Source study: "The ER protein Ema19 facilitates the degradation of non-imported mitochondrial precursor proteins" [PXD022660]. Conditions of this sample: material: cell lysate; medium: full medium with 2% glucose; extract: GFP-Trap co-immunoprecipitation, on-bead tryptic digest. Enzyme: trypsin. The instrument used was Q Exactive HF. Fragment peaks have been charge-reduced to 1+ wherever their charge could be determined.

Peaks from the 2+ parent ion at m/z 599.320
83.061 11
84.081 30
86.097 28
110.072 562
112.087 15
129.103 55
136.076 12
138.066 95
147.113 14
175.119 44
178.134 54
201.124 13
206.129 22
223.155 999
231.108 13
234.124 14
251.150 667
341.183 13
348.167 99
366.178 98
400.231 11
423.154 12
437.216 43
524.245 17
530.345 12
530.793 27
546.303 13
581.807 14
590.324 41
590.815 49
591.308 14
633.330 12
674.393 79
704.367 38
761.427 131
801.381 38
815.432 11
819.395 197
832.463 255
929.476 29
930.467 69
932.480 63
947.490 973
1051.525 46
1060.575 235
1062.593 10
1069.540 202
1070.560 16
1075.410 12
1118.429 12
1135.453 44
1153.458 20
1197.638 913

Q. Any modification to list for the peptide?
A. None to report.

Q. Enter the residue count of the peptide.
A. A total of 11 residues.

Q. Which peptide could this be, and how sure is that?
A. HIDASGSINRK (confident)

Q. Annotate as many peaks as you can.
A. 147.113 y1, 530.345 y4, 674.393 y6, 761.427 y7, 832.463 y8, 947.490 y9, 1060.575 y10, 530.793 y10++, 251.150 b2, 366.178 b3, 437.216 b4, 524.245 b5, 1051.525 b10, 129.103 y1-H2O, 400.231 y3-NH3, 815.432 y8-NH3, 929.476 y9-H2O, 930.467 y9-NH3, 348.167 b3-H2O, 223.155 a2, 1197.638 prec, 201.124 SI internal, 84.081 immonium K-NH3, 86.097 immonium L/I, 110.072 immonium H, 112.087 immonium R-NH3

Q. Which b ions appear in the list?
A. b2, b3, b4, b5 and b10.